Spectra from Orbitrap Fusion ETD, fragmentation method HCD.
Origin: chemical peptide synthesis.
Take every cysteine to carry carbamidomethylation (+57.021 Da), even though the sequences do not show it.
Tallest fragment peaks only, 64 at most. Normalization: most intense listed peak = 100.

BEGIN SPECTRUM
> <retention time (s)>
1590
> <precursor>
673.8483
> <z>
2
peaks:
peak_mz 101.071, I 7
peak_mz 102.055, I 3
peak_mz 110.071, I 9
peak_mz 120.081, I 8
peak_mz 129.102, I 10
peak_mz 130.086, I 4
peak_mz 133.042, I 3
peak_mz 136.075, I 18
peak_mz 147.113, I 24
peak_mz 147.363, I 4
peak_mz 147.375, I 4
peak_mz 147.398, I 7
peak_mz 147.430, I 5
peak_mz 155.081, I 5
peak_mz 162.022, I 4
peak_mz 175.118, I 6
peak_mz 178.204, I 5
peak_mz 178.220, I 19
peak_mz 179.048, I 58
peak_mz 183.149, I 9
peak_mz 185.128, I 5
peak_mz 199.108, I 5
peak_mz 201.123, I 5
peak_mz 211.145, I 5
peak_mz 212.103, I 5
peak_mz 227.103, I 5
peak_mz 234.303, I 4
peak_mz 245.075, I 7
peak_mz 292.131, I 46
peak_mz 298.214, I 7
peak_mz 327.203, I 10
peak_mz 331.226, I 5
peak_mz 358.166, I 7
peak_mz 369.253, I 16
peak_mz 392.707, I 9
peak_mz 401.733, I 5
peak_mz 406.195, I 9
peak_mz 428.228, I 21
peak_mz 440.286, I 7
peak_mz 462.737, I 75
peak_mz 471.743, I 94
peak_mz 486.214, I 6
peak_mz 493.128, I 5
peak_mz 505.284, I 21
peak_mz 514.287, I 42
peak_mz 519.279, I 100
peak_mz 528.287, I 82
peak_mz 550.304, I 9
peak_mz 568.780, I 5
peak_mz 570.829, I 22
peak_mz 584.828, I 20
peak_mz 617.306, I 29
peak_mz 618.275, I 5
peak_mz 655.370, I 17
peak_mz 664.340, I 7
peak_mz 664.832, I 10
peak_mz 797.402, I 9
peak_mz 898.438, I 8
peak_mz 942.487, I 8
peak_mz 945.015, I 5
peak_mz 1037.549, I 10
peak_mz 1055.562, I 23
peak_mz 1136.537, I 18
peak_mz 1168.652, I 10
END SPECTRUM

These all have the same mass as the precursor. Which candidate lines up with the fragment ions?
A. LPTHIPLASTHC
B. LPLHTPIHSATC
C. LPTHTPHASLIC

It is C, LPTHTPHASLIC.

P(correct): 0.99
Ion assignments: 110.071 (imm H), 133.042 (imm C(cam)), 179.048 (y1), 183.149 (a2), 199.108 (internal PT), 201.123 (internal SL), 211.145 (b2), 292.131 (y2), 392.707 (b7++), 428.228 (b8++), 462.737 (b9-H2O++), 471.743 (b9++), 519.279 (b10-H2O++), 528.287 (b10++), 550.304 (b5), 568.780 (y10++), 584.828 (b11++), 617.306 (y11++), 664.832 (precursor-H2O++), 797.402 (y7), 898.438 (y8), 942.487 (b9), 1037.549 (b10-H2O), 1055.562 (b10), 1136.537 (y10), 1168.652 (b11)